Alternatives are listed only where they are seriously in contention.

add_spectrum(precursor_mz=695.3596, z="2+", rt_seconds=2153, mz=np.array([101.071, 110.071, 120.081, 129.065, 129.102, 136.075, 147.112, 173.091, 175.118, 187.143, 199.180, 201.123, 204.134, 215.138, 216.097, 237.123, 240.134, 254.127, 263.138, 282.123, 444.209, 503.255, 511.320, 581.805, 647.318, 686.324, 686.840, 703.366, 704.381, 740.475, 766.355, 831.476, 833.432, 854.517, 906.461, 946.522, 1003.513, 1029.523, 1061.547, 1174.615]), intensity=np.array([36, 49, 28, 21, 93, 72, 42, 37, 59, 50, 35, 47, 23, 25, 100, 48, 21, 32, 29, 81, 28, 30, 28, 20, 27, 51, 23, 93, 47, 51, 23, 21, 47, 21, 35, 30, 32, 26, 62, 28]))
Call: TNLDLESVK[GG]EK
Confidence: probable
Mods: a diglycine remnant of ubiquitin on K9 | Monoisotopic mass: 1388.7147 Da | Precursor mass error: -7.2 ppm | Bonds covered: 6 of 10 | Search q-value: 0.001 | Precursor neutral mass: 1388.705 Da | Order not shown by the fragments: T1-N2, S7-E10
Fragment assignments: [(129.102, "y1-H2O+"), (147.112, "y1+"), (216.097, "b2+"), (444.209, "b4+"), (686.324, "b6+"), (686.840, "prec-NH3++"), (704.381, "y5+"), (833.432, "y6+"), (946.522, "y7+"), (1061.547, "y8+"), (1174.615, "y9+")]

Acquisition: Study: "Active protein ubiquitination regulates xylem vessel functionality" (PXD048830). Sampled organism(s): Arabidopsis thaliana. Sample details: material: seedling; treatment: dexamethasone (DEX); dose: 10 uM; time: 6 h; medium: Murashige and Skoog medium; extract: ubiquitin remnant (K-ε-GG) peptide immunoprecipitation. The digestion used trypsin. MS2 spectra: HCD, acquired on Q Exactive Plus.